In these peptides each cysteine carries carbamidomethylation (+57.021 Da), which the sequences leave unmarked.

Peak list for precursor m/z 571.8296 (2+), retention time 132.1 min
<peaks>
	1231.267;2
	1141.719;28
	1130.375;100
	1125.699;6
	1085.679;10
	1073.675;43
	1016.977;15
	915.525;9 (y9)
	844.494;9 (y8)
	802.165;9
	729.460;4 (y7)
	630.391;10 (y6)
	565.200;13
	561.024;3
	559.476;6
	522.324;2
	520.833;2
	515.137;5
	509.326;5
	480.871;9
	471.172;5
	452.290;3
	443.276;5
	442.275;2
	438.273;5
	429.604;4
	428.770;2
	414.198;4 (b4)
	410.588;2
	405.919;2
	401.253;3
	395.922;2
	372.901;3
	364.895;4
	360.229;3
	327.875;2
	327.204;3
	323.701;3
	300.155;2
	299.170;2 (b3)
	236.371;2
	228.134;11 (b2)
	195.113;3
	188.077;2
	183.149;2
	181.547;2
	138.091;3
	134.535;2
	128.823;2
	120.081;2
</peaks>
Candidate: [Carbamyl]-ALADVATVLAR
Match probability: 0.40
Could also be: anything else 0.60

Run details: Organism(s): Rattus norvegicus. The protease used was trypsin. Instrument of acquisition: Q Exactive.